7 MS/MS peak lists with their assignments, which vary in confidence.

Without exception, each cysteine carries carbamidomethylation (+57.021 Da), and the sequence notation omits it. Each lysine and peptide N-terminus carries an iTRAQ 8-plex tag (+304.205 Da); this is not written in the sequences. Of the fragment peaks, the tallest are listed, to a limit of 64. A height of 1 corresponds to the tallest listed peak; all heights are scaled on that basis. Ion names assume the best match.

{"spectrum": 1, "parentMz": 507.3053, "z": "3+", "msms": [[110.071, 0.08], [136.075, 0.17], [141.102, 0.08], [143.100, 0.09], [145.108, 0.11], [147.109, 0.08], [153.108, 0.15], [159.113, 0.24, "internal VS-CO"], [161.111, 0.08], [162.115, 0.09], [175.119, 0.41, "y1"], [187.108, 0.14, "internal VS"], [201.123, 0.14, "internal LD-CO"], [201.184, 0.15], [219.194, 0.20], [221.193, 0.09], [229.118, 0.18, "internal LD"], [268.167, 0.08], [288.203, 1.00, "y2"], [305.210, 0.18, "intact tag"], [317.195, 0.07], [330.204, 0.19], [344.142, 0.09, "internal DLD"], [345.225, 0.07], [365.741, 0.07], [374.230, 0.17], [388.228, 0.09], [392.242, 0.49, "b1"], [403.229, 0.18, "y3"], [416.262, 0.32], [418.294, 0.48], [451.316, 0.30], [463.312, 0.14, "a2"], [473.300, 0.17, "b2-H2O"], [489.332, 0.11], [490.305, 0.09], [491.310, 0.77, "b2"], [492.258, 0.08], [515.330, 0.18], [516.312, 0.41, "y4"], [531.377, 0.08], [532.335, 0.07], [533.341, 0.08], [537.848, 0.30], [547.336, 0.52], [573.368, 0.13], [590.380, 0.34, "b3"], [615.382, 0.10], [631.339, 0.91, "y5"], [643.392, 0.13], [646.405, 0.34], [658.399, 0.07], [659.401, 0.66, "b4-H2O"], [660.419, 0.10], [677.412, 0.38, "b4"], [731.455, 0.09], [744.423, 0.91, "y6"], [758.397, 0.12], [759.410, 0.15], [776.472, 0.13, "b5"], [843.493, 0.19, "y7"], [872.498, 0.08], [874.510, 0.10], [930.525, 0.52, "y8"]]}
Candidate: SVVSVLDLDLR 99%

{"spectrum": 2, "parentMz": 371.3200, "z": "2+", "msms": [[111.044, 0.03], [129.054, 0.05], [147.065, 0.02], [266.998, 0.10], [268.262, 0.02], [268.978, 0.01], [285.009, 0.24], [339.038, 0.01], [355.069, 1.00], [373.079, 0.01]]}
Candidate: unidentified

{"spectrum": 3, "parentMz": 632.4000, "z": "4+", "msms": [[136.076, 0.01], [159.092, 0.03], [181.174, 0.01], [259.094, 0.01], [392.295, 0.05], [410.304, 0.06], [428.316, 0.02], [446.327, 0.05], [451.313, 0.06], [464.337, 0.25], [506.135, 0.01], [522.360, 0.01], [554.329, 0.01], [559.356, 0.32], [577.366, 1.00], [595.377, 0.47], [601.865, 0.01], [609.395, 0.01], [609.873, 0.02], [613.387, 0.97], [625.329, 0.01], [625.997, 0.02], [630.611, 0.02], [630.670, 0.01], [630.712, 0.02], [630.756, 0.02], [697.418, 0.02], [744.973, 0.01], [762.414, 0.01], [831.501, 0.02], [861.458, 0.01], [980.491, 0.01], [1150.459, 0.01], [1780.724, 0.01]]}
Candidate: unidentified

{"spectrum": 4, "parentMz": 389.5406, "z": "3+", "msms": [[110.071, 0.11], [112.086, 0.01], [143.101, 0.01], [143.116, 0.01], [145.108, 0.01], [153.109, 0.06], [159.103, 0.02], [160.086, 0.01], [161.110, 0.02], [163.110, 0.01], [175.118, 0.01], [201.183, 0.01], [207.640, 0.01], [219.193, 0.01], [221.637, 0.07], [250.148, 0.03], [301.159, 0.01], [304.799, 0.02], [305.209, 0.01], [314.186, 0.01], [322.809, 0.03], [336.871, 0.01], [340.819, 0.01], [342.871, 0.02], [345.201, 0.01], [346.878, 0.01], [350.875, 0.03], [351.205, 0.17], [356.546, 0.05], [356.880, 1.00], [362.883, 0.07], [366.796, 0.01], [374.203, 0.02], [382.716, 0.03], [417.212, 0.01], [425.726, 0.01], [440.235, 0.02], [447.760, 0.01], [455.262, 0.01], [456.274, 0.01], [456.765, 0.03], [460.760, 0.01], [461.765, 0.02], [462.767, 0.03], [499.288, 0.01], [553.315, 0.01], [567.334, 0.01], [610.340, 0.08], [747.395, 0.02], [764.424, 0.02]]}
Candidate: not identified

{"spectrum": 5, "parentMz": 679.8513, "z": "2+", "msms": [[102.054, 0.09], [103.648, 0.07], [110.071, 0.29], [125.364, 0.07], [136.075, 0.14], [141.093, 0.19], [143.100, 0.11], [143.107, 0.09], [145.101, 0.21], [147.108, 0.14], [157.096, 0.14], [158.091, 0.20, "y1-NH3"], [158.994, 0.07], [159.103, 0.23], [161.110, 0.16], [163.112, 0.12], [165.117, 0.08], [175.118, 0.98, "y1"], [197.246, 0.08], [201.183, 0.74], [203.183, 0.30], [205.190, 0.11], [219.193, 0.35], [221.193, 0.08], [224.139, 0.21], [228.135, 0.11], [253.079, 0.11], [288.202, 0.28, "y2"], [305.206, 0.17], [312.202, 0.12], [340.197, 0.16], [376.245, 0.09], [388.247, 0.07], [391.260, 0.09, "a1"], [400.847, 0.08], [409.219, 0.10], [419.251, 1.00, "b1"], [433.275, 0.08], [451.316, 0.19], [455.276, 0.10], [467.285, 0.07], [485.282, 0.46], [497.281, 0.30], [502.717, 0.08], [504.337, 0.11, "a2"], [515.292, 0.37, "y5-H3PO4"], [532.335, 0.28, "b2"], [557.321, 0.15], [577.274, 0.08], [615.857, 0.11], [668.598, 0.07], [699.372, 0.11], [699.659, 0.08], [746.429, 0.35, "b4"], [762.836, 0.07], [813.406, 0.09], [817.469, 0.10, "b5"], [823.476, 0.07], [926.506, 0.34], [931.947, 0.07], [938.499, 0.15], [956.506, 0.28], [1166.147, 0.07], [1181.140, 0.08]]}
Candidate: NIVDASS[Phospho]LR 60%; alternatively NIVDAS[Phospho]SLR 25%; alternatively none of these 15%
Same sequence; the site is what is uncertain.

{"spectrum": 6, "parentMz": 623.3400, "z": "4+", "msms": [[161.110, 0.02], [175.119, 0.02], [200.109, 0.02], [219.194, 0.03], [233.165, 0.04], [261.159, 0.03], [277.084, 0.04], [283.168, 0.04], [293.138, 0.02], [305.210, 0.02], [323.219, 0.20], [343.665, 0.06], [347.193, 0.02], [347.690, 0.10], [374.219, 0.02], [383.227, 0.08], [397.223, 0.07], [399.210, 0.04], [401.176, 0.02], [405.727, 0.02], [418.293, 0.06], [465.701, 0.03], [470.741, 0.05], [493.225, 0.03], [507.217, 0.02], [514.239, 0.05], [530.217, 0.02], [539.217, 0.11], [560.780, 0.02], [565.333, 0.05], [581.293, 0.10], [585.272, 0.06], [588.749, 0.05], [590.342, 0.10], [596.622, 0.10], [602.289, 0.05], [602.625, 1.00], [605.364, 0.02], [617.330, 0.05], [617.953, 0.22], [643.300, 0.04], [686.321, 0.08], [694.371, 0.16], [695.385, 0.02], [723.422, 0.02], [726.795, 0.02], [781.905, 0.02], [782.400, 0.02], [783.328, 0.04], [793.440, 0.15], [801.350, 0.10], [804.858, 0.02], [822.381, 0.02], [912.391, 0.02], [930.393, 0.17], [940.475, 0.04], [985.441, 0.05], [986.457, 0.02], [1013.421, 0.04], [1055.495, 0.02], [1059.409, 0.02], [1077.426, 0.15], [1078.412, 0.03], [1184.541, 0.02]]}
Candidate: unknown

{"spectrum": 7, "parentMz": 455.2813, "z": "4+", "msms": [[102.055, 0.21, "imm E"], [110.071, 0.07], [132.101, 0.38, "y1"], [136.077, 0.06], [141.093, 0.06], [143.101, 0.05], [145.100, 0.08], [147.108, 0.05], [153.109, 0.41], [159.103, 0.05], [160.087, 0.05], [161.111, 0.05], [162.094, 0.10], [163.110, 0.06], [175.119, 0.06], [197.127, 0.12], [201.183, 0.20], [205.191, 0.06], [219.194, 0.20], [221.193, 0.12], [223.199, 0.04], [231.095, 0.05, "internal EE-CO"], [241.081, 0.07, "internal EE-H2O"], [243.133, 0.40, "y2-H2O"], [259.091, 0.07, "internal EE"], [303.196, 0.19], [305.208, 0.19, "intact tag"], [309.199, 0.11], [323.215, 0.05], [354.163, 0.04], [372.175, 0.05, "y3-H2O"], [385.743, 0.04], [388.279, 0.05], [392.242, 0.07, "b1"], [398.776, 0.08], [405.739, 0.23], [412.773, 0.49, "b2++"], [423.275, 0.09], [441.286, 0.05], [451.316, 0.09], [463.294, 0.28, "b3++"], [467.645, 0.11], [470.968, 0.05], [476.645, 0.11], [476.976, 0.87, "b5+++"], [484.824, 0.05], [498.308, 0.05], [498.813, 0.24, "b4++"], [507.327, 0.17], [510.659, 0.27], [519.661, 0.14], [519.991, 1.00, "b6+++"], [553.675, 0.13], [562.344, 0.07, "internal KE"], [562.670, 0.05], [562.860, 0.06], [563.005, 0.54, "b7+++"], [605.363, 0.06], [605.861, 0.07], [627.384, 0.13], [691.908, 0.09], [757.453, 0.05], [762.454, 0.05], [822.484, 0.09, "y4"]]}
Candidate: SKTAKEEL 85%; alternatively none of these 15%

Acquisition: The sample is from Phaeodactylum tricornutum. The proteins underwent trypsin digestion. The mass spectrometer used for acquisition was LTQ Orbitrap Velos.